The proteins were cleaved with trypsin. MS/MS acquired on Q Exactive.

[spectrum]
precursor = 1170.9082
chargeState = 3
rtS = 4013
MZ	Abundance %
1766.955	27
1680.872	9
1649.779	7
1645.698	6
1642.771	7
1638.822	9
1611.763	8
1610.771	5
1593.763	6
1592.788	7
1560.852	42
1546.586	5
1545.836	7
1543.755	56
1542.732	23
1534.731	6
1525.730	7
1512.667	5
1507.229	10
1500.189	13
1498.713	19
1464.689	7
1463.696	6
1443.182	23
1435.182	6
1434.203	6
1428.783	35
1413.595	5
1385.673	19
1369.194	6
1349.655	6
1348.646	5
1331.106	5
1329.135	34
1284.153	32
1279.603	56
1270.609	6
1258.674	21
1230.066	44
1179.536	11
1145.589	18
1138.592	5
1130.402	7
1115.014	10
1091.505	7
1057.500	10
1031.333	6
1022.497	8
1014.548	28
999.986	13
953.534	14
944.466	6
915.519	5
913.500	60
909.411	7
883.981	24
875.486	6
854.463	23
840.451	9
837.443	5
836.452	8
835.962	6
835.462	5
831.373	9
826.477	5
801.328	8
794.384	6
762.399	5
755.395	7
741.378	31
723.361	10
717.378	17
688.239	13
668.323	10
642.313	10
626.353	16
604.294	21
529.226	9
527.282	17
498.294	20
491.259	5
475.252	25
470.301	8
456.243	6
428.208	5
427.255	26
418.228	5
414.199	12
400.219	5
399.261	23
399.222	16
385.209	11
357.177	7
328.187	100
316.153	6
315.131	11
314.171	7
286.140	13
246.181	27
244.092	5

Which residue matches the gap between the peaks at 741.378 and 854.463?
For a gap of 113.085, the match is leucine or isoleucine (L/I), with residue mass 113.084.

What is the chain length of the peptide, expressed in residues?
33 residues long.

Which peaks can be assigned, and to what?
- y2 +VK, 246.181
- y4 +GD, 418.228
- y5 +G, 475.252
- y6 +E, 604.294
- y7 +I, 717.378
- y9 +PV, 913.500
- y10 +T, 1014.548
- y11 +M, 1145.589
- y12 +L, 1258.674
- y14 +GI, 1428.783
- y16 +HD, 1680.872
- y19^2 +C[Carbamidomethyl]GT, 999.986
- y20^2 +D, 1057.500
- y21^2 +D, 1115.014
- y22^2 +E, 1179.536
- y23^2 +T, 1230.066
- y24^2 +V, 1279.603
- y25^2 +V, 1329.135
- y26^2 +L, 1385.673
- y27^2 +D, 1443.182
- y29^2 +AQ, 1542.732
- y31^2 +DV, 1649.779
- b3 +LVD, 328.187
- b4 +V, 427.255
- b5 +A, 498.294
- b6 +Q, 626.353
- b7 +D, 741.378
- b8 +L, 854.463
- b9 +V, 953.534
- y4-H2O, 400.219
- y28-NH3^2, 1498.713
- b8-H2O, 836.452
- b8-NH3, 837.443
- a4, 399.261
- a5, 470.301
- a8, 826.477
- int(QD), 244.092
- int(DVA), 286.140
- int(VDV), 314.171
- int(AQD), 315.131
- int(QDL), 357.177
- int(VDVA), 385.209
- int(DGIL), 399.222
- int(DVAQ), 414.199
- int(AQDL), 428.208
- int(QDLV), 456.243

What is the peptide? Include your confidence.
LVDVAQDLVVTEDDC[Carbamidomethyl]GTHDGILMTPVIEGGDVK (0.99)
Looks chimeric with: LSDLSSQFNNNVLDATMGWTK (2+), giving b3 316.153, y4 491.259, y6 723.361, y7 794.384, y8 909.411, y9 1022.497, y12 1349.655, y13 1463.696, y14 1610.771